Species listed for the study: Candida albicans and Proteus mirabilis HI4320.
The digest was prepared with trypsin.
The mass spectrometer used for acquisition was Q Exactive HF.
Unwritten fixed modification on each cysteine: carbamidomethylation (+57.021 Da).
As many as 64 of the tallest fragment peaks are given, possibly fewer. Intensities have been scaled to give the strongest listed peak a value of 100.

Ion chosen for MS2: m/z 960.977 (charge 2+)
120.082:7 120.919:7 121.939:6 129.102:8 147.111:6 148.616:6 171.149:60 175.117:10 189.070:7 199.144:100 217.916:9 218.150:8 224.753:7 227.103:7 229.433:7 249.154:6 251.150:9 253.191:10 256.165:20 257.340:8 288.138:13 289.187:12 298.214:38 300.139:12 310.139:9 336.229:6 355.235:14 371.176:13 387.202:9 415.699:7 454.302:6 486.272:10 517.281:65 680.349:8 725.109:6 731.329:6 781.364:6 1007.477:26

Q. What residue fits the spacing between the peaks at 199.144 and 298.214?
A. Delta = 99.070; match: valine (V) (residue mass 99.068).

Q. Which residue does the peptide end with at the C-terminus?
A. Lysine [K].

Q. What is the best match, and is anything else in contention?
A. VVVVGMVDDPETYPMAAK
How sure: 0.99

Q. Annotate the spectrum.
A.
147.111 → y_1
218.150 → y_2
289.187 → y_3
517.281 → y_5
680.349 → y_6
1007.477 → y_9
199.144 → b_2
298.214 → b_3
454.302 → b_5
129.102 → y_1-H2O
171.149 → a_2
189.070 → int. GM
227.103 → int. PE
256.165 → int. VVG
288.138 → int. VGM
300.139 → int. PMA
355.235 → int. VVVG
371.176 → int. PMAA

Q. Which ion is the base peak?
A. Assignment for m/z 199.144: b_2, i.e. the first 2 residues (VV), charge 1+.

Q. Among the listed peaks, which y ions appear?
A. y1, y2, y3, y5, y6 and y9.